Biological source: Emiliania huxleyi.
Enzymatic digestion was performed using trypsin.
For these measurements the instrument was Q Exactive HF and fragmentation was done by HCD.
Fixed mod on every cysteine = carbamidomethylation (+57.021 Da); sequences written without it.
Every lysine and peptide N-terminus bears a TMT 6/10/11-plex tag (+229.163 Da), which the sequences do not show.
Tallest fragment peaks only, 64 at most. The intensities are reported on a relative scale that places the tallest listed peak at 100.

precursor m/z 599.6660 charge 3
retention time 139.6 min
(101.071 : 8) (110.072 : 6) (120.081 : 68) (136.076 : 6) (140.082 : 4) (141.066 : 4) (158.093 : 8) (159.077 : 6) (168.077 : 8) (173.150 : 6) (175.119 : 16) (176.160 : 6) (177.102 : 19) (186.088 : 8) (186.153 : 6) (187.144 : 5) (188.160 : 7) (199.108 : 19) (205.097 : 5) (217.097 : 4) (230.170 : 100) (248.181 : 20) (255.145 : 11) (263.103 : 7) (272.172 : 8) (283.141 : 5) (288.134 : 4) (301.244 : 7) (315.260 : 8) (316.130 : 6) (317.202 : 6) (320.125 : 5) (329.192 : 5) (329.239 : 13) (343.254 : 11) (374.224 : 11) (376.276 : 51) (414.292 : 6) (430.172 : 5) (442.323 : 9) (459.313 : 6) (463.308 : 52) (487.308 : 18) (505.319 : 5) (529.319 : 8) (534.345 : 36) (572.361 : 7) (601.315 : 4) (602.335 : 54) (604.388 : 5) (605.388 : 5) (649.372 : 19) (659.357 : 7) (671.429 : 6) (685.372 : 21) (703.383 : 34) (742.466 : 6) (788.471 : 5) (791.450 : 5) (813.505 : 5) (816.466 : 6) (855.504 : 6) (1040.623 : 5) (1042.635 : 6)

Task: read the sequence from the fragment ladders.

For the precursor at m/z 599.6660 in charge state 3+, the neutral mass is 1795.976 Da.

Reading from the C-terminal end, the y series starts at water plus a proton (19.018):
y1 376.276: +357.258 = K(+229.16)
y2 463.308: +87.032 = S
y3 534.345: +71.037 = A
y4 649.372: +115.027 = D
Delta (MH+ - last y): 1147.61 = a stretch of undetermined residues

b ions: N-terminus first, starting mass one proton (1.007):
b1 317.202: +316.195 = S with the terminal +229.16
b2 374.224: +57.022 = G
b3 487.308: +113.084 = L/I
b4 602.335: +115.027 = D
b5 703.383: +101.048 = T
b6 816.466: +113.083 = L/I

From b 816.466, y 649.372 and the neutral mass: 332.15 = a stretch of undetermined residues

Combined: SGLDTL<332.15>DASK. These steps give only the mass of each gap. Leu and Ile weigh the same, so both are written L.

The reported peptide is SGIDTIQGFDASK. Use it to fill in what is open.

QGF accounts for the 332.15 gap (calc. 332.148).
The peptide's calculated mass is 1795.972 Da.

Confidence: 0.99
Labelled peaks: 101.071 (imm Q), 120.081 (imm F), 141.066 (int(AS-H2O)), 158.093 (int(QG-CO)), 159.077 (int(AS)), 177.102 (int(GF-CO)), 186.088 (int(QG)), 205.097 (int(GF)), 230.170 (tag ion), 263.103 (int(FD)), 317.202 (b1), 320.125 (int(GFD)), 374.224 (b2), 376.276 (y1), 459.313 (a3), 463.308 (y2), 487.308 (b3), 534.345 (y3), 602.335 (b4), 649.372 (y4), 685.372 (b5-H2O), 703.383 (b5), 788.471 (a6), 816.466 (b6)